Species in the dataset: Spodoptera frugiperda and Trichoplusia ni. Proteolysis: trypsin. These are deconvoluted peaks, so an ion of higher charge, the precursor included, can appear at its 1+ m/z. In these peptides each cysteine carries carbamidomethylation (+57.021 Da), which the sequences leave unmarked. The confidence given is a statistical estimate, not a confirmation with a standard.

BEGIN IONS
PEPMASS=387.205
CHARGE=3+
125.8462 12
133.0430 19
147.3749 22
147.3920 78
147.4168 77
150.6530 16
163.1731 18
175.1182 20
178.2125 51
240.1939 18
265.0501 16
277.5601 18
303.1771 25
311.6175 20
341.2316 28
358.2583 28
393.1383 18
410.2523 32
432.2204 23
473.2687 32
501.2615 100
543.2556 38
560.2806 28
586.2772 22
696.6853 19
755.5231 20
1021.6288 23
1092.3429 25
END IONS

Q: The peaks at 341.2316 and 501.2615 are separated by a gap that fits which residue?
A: That is a gap of 160.0299, so it matches cysteine (C) with carbamidomethylation (residue mass 160.0306).

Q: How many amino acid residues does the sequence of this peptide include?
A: 9 amino acid residues.

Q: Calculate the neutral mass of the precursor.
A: 1158.593 Da, i.e. (m/z − 1.00728) × 3.

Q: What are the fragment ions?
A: 501.2615 is b4+, 543.2556 is y4-NH3+, 473.2687 is a4+, 560.2806 is y4+, 341.2316 is b3+, 303.1771 is y2+, 432.2204 is y3+, 175.1182 is y1+, 133.0430 is immonium C(cam)

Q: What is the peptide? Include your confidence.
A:
#1 RLACVQEQR | 0.99

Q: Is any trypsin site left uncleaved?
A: The sequence shows 1: after R1.

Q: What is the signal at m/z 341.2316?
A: m/z 341.2316 is labelled b3+, which refers to the first 3 residues (RLA), charge 1+.

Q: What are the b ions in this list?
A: b3 and b4.